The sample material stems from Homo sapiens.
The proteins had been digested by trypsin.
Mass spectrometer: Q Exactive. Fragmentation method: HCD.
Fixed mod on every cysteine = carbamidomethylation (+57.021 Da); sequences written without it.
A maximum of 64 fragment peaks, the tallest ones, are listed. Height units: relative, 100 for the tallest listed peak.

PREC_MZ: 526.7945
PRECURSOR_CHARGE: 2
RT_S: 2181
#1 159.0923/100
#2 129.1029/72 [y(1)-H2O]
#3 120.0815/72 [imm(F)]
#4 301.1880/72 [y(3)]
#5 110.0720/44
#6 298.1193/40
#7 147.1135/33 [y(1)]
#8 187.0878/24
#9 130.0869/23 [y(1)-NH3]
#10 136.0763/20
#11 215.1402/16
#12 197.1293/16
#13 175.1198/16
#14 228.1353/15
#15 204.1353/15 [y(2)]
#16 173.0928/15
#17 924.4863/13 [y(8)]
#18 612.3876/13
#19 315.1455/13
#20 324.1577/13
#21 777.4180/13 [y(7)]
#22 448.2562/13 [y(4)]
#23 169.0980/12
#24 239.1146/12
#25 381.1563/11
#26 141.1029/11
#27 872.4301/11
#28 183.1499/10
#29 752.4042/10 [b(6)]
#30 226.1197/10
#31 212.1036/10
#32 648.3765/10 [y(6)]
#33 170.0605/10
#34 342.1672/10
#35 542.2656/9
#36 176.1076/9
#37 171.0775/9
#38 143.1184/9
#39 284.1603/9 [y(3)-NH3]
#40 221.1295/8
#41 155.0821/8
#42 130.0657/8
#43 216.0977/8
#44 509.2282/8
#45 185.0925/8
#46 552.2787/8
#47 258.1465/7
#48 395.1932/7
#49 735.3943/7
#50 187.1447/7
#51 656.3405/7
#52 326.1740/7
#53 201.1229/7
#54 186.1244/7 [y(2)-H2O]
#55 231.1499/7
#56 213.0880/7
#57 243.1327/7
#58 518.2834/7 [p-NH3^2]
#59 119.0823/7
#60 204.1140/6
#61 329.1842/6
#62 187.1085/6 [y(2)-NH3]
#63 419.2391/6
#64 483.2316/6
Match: KFESLFPGK
Confidence: 99%
Also possible: none
Chemical formula: C51H77N11O13
Monoisotopic mass: 1051.5702 Da
Error: +4.0 ppm
Bonds covered: 7 of 8
From protein: Protein flightless-1 homolog (FLII, Q13045)
Measured neutral mass: 1051.574 Da